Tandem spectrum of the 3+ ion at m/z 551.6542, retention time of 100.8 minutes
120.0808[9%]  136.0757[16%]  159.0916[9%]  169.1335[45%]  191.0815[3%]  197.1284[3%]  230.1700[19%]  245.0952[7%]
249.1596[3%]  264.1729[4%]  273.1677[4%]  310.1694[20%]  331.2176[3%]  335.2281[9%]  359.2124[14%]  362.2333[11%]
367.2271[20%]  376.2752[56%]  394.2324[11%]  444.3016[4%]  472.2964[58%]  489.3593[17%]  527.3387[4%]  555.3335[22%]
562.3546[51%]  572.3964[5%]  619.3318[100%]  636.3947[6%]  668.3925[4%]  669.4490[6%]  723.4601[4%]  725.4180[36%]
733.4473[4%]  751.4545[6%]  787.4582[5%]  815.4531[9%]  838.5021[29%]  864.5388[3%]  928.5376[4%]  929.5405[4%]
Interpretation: [+229.1629]-ELM[+15.9949]PVLYWK[+229.1629] (confidence 99%)
Modifications: a TMT 6/10/11-plex tag on the N-terminus, oxidation on M3 and a TMT 6/10/11-plex tag on K9
Formula: C74[13C]8H127N13[15N]2O18S
Monoisotopic mass: 1651.9413 Da
Mass error: -0.3 ppm
Matched intensity: 79%
Species: Drosophila melanogaster
Measured neutral mass: 1651.941 Da
Order taken from the database: P4-V5
Ions assigned: 619.3318 is b3; 472.2964 is b2; 376.2752 is y1; 562.3546 is y2; 169.1335 is int. PV-CO; 725.4180 is y3; 838.5021 is y4; 555.3335 is b3-CH4SO; 230.1700 is cleaved tag; 136.0757 is immonium Y; 359.2124 is b1; 815.4531 is b5; 159.0916 is immonium W; 245.0952 is int. M[+15.9949]P; 751.4545 is b5-CH4SO; 787.4582 is a5; 444.3016 is a2; 929.5405 is b6 13C; 928.5376 is b6; 273.1677 is y2-NH3²⁺; 197.1284 is int. PV; 864.5388 is b6-CH4SO; 331.2176 is a1

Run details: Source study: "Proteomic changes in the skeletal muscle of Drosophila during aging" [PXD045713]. Sample from Drosophila melanogaster. Conditions of this sample: run type: fraction series; strain: w1118; material: thorax (skeletal muscle), male; mixed conditions: age 1 week and 8 weeks; fraction: 11. The peptides come from proteins digested with trypsin. Measured on Orbitrap Fusion (HCD).